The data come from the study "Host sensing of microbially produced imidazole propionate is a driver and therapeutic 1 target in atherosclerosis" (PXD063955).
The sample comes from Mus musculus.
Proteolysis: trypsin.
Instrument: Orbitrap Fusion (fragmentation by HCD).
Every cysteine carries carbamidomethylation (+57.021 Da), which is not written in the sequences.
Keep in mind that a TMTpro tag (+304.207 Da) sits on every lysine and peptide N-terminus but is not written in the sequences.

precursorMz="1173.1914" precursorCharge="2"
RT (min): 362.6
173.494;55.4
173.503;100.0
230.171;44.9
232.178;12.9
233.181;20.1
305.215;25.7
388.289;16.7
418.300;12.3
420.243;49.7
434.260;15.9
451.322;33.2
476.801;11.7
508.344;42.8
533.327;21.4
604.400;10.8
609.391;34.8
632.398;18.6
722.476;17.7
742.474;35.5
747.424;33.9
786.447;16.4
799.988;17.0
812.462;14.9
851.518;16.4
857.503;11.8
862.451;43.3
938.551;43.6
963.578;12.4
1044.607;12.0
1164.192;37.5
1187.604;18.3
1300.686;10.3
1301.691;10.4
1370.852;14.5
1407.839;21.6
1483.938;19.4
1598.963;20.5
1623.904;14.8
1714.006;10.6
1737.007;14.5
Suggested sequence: DLVDDLKSELTGK (confidence 99%)
Modifications: only the fixed ones
Chemical formula: C85[13C]21H180N18[15N]6O33
Theoretical neutral mass: 2344.3671 Da
Mass error: +0.5 ppm
Explained intensity: 64%
Bonds covered: 12 of 12
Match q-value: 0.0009
From protein: Annexin A5 (Anxa5, P48036)
Residues: 62-74
Organism: Mus musculus
Order taken from the database: none
Labelled peaks:
  305.22 whole tag
  420.24 b1
  451.32 y1
  508.34 y2
  533.33 b2
  604.40 a3
  609.39 y3
  632.40 b3
  722.48 y4
  742.47 y8^2
  747.42 b4
  799.99 y9^2
  812.46 b9^2
  851.52 y5
  857.50 y10^2
  862.45 b5
  938.55 y6
  963.58 y12^2
  1164.19 precursor-18^2
  1370.85 y7
  1407.84 b7
  1483.94 y8
  1598.96 y9
  1623.90 b9
  1714.01 y10
  1737.01 b10
Probably mixed in: EANLQALIATGGDINAAIER/2 at m/z 1172.64, with y7 786.45, b7 1044.61, y12 1187.60, y13 1300.69